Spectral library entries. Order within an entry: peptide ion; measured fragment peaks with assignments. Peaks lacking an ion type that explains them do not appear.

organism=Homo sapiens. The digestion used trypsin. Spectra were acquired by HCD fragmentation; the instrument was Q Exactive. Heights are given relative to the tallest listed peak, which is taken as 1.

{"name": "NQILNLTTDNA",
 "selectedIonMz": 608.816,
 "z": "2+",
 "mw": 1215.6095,
 "masses": [101.072, 175.109, 185.092, 186.088, 187.072, 189.087, 197.129, 199.181, 200.140, 203.102, 204.098, 215.140, 217.082, 226.083, 227.176, 228.135, 230.078, 242.151, 243.109, 300.121, 302.099, 311.171, 313.114, 318.131, 319.126, 328.200, 329.182, 331.125, 339.167, 341.219, 356.194, 403.147, 420.175, 442.270, 452.252, 454.305, 469.277, 503.209, 504.196, 521.222, 566.294, 583.322, 679.383, 696.406, 780.431, 797.451],
 "heights": [0.050, 0.033, 0.052, 0.039, 0.191, 0.054, 0.058, 0.030, 0.046, 0.094, 0.245, 0.039, 0.169, 0.249, 0.042, 0.132, 0.127, 0.031, 1.000, 0.054, 0.094, 0.096, 0.029, 0.031, 0.052, 0.042, 0.064, 0.084, 0.085, 0.153, 0.557, 0.066, 0.046, 0.035, 0.036, 0.042, 0.116, 0.031, 0.040, 0.034, 0.057, 0.132, 0.089, 0.189, 0.051, 0.039],
 "label": ["Imm-Q", "internal-TT-CO", "internal-TT-H2O", "y2-H2O", "y2-NH3", "internal-TD-CO", "internal-LT-H2O", "internal-IL-CO", "internal-LN-CO", "internal-TT", "y2", "internal-LT", "internal-TD", "b2-NH3", "internal-IL", "internal-LN", "internal-DN", "internal-QI", "b2", "internal-TTD-H2O", "y3-NH3", "internal-NLT-H2O", "internal-TDN-H2O", "internal-TTD", "y3", "a3", "internal-NLT", "internal-TDN", "b3-NH3", "internal-ILN", "b3", "y4-NH3", "y4", "internal-LNLT", "b4-NH3", "internal-ILNL", "b4", "y5-H2O", "y5-NH3", "y5", "b5-NH3", "b5", "b6-NH3", "b6", "b7-NH3", "b7"]}
ID confidence: 99%